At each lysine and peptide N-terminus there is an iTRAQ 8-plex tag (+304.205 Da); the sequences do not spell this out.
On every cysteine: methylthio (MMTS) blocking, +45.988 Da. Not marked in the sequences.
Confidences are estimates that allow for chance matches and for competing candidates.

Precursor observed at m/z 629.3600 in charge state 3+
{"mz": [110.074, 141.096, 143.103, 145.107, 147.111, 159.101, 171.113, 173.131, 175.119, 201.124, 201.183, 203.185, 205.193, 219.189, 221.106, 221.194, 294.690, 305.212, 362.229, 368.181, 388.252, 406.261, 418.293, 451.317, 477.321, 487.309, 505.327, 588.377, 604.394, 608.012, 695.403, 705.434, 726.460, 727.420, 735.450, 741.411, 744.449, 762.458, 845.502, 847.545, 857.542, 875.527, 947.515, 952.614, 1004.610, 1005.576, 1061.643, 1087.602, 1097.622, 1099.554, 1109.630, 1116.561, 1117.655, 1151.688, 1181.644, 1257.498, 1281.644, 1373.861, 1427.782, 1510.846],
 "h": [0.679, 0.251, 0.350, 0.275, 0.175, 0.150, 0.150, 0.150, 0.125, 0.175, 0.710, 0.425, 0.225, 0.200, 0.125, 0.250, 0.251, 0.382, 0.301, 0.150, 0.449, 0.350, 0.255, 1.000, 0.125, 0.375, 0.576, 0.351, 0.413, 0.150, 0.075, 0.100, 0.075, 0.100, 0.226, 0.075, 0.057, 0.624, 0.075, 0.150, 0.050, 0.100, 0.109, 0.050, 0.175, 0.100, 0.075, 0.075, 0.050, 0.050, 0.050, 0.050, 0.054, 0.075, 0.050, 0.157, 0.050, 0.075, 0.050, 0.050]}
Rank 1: TVVTGIEM[Oxidation]FHK (0.99)
Calculated monoisotopic mass: 1885.0593 Da
Precursor mass error: -0.6 ppm
Backbone bonds with an ion: 9 of 10
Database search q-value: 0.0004
Protein: Elongation factor Tu, mitochondrial (TUFM, P49411)
Observed mass: 1885.058 Da
Order not fixed by the main ion series: I6-E7
Assigned peaks: {"451.317": "y1", "588.377": "y2", "294.690": "y2++", "735.450": "y3", "1181.644": "y7", "406.261": "b1", "505.327": "b2", "604.394": "b3", "705.434": "b4", "762.458": "b5", "1004.610": "b7", "487.309": "b2-H2O", "744.449": "b5-H2O", "857.542": "b6-H2O", "171.113": "int GI", "201.124": "int VT", "110.074": "imm(H)", "305.212": "tag ion"}

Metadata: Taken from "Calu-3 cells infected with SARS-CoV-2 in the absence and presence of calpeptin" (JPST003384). Material from Homo sapiens was analysed. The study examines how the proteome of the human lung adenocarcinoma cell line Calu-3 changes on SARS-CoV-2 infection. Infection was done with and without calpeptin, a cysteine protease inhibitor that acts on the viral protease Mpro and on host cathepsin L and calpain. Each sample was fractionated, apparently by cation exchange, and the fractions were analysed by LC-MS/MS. The peptides come from proteins digested with trypsin. Note that the instrument was TripleTOF 5600.